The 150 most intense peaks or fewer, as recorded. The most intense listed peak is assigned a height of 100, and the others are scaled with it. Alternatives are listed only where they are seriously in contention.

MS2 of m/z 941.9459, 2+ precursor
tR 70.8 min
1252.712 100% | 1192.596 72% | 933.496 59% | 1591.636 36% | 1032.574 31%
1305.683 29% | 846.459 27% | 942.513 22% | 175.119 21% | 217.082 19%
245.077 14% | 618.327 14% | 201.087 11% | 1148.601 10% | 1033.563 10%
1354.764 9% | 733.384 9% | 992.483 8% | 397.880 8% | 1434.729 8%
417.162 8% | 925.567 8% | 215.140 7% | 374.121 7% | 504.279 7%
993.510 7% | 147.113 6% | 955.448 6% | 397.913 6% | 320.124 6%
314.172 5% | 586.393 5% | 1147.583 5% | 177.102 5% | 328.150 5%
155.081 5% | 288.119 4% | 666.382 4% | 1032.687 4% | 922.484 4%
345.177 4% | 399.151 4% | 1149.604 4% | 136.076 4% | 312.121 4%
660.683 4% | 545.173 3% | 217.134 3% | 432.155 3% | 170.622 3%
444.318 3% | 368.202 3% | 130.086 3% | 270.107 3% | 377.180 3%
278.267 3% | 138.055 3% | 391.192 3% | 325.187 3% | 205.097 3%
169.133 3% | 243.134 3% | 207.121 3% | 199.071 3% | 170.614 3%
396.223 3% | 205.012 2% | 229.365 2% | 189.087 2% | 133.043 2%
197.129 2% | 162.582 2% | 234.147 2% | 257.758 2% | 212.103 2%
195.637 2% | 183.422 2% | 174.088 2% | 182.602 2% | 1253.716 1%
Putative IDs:
#1 GFDEELC[Carbamidomethyl]VSLTQLTDR - 99%
PTMs: carbamidomethylation on C7; Molecular formula: C79H127N21O30S; Calculated mass: 1881.8778 Da; Error: -0.3 ppm; Explained intensity: 39%; Stretches of unproven order: G1-F2, T11-Q12, T14-D15
Labelled peaks:
175.119,y1
391.192,y3
504.279,y4
733.384,y6
846.459,y7
933.496,y8
1032.574,y9
1192.596,y10
1305.683,y11
1434.729,y12
205.097,b2
320.124,b3
177.102,a2
374.121,int DEE
133.043,immonium C(cam)
Likely co-fragmented peptide: SEAELTPETPLEAALALK [z=2] - y1 147.113, b2 217.082, b3 288.119, b4 417.162, y4 444.318, y6 586.393, y9 925.567, y12 1252.712

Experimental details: The sample originates from Schistosoma mansoni. Experimental condition: material: esophageal fragment; time: adult, 45 days after mouse infection. Proteins were proteolysed with trypsin.